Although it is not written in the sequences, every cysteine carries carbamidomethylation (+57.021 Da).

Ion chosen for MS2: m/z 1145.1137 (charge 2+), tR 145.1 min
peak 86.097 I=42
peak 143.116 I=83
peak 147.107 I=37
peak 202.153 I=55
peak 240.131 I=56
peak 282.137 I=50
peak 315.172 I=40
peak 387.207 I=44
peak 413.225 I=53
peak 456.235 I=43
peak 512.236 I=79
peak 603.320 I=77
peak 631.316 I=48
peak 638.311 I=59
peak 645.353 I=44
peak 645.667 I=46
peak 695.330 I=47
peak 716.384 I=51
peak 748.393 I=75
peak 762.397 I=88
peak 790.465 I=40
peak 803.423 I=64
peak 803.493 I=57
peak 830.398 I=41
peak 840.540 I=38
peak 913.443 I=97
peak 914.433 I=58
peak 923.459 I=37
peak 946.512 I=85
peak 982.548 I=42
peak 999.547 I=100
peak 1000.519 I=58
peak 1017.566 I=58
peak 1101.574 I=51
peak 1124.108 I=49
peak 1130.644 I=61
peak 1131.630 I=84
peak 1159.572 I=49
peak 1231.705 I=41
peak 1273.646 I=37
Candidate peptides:
- AALAEFISTLIFVFAGSGSGIAF (0.90)
Modified residues: none
Molecular formula: C110H165N23O30
Calculated monoisotopic mass: 2288.2093 Da
Intensity explained: 33%
Bonds covered: 9 of 22
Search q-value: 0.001
Observed mass: 2288.213 Da
Identified fragments:
- imm L/I, 86.097
- b5, 456.235
- b6, 603.320
- y7, 638.311
- y8, 695.330
- b7, 716.384
- b8, 803.423
- y10, 913.443
- b10-18, 999.547
- b10, 1017.566
- b11, 1130.644
- y12, 1159.572

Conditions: This sample is of Morus alba origin. The sample: material: suspension culture cells; extract: total protein, phenol extraction, tryptic digest; treatment: control (unelicited); time: 72 h. For digestion, trypsin was used. Fragmentation was carried out by CID, with 6550 iFunnel Q-TOF LC/MS as the instrument.